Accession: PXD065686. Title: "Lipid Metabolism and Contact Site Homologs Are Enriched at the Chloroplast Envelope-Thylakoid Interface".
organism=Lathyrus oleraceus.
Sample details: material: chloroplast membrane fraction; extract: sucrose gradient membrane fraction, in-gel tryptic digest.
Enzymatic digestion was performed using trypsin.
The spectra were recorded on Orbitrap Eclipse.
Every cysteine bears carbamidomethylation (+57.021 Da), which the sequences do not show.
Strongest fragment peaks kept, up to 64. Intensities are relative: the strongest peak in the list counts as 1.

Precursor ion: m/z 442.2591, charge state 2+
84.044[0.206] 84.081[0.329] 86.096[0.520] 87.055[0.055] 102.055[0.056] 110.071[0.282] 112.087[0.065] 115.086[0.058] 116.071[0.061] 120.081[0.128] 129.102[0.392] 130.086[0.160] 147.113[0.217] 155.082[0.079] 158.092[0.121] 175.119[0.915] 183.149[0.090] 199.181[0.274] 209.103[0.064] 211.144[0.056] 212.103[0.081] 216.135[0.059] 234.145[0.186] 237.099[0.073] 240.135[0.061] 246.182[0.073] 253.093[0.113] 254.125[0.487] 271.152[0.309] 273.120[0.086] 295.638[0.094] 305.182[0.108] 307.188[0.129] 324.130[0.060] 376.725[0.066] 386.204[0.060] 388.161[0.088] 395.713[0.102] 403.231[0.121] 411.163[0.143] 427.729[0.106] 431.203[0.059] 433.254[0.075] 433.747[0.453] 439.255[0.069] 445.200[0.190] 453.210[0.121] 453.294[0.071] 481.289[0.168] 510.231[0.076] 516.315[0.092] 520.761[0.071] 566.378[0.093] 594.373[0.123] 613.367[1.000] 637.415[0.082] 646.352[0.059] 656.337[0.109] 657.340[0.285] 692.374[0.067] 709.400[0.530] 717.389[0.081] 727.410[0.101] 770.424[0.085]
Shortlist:
1. NRPILDR [near certain, 99%]
Mods: none; Theoretical neutral mass: 882.5035 Da; Explained intensity: 54%; Protein: PDZ domain-containing protein (KIW84_075429, A0A9D4VWN6); Protein's organism: Pisum sativum; Order not fixed by the main ion series: N1-R2
Fragment assignments:
84.044[0.206](?) 84.081[0.329](?) 86.096[0.520](imm. L/I) 87.055[0.055](a1) 102.055[0.056](?) 110.071[0.282](?) 112.087[0.065](imm. R-NH3) 115.086[0.058](?) 116.071[0.061](?) 120.081[0.128](?) 129.102[0.392](?) 130.086[0.160](?) 147.113[0.217](?) 155.082[0.079](?) 158.092[0.121](y1-NH3) 175.119[0.915](y1) 183.149[0.090](int. PI-CO) 199.181[0.274](?) 209.103[0.064](?) 211.144[0.056](int. PI) 212.103[0.081](?) 216.135[0.059](?) 234.145[0.186](?) 237.099[0.073](?) 240.135[0.061](?) 246.182[0.073](?) 253.093[0.113](?) 254.125[0.487](b2-NH3) 271.152[0.309](b2) 273.120[0.086](y2-NH3) 295.638[0.094](?) 305.182[0.108](?) 307.188[0.129](y5(2+)) 324.130[0.060](?) 376.725[0.066](y6-NH3(2+)) 386.204[0.060](y3-NH3) 388.161[0.088](?) 395.713[0.102](?) 403.231[0.121](y3) 411.163[0.143](?) 427.729[0.106](?) 431.203[0.059](?) 433.254[0.075](p-H2O(2+)) 433.747[0.453](p-NH3(2+)) 439.255[0.069](int. PILD) 445.200[0.190](?) 453.210[0.121](?) 453.294[0.071](a4) 481.289[0.168](b4) 510.231[0.076](?) 516.315[0.092](y4) 520.761[0.071](?) 566.378[0.093](a5) 594.373[0.123](b5) 613.367[1.000](y5) 637.415[0.082](?) 646.352[0.059](?) 656.337[0.109](?) 657.340[0.285](?) 692.374[0.067](b6-NH3) 709.400[0.530](b6) 717.389[0.081](?) 727.410[0.101](?) 770.424[0.085](?)